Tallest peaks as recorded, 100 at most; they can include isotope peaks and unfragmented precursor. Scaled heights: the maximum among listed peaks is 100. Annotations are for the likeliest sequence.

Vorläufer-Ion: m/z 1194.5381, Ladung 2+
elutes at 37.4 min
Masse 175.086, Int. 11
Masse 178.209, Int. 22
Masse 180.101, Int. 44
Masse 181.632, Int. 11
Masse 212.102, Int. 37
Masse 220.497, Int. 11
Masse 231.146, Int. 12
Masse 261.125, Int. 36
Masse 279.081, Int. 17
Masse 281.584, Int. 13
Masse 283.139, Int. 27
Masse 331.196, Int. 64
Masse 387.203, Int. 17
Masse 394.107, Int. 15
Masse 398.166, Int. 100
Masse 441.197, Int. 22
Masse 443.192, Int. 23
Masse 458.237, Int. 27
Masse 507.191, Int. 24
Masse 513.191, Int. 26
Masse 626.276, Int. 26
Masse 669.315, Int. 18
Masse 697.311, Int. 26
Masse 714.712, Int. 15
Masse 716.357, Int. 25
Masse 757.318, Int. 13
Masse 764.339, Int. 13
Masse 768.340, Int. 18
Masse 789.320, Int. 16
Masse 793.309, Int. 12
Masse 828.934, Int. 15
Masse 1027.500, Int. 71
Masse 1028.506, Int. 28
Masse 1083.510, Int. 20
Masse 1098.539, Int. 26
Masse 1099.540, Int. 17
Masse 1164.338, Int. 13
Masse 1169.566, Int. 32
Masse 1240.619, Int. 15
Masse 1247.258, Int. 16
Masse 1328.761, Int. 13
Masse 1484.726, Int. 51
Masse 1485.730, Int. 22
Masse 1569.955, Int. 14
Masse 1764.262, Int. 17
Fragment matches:
* 331.196 = y3+ +PSK
* 716.357 = y7+
* 1027.500 = y10+ +PVD
* 1098.539 = y11+ +A
* 1169.566 = y12+ +A
* 1240.619 = y13+ +A
* 1484.726 = y15+ +PF
* 261.125 = b2+ +LM[Oxidation]
* 507.191 = b4+ +MD
* 789.320 = b7+ +PNA
* 443.192 = b4-CH4SO+
* 283.139 = internal-PNA
* 387.203 = internal-PFAA
* 394.107 = internal-M[Oxidation]MD
* 398.166 = internal-DPNA
* 441.197 = internal-PVDE
* 458.237 = internal-PFAAA
* 626.276 = internal-PVDENA
* 1028.506 = y10+ iso1
* 1099.540 = y11+ iso1
* 1485.730 = y15+ iso1
What it could be: {"LM[Oxidation]MDPNADPFAAAPVDENAAPSK": "85%"}
PTMs: oxidation on M2; Chemical formula: C102H158N26O36S2; Calculated mass: 2387.0773 Da; Error: -6.6 ppm; Share of listed intensity explained: 61%; Backbone bonds with an ion: 10 of 22; Protein: Fe-S oxidoreductase-like protein (Fjoh_4583, A5FB45); Protein positions: 269-291; Species: Flavobacterium johnsoniae; Order not shown by the fragments: L1-M2, M3-D4, P5-A7, P9-F10, P14-D16, E17-A20, P21-K23

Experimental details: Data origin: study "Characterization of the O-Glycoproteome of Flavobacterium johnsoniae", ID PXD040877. The sample was sourced from Flavobacterium johnsoniae UW101. The study characterises the O-glycoproteome of the gliding Bacteroidota bacterium Flavobacterium johnsoniae, identifying glycosylation sites and the major glycan structure. Cells were fractionated into membrane (cell envelope), soluble and culture fluid fractions. Each fraction was separated by SDS-PAGE into 12 bands and analysed. Recorded for this sample: strain: UW101; material: soluble fraction; extract: SDS-PAGE gel bands, trypsin digest. Peptides were produced with trypsin as the protease. MS used: Orbitrap Fusion Lumos.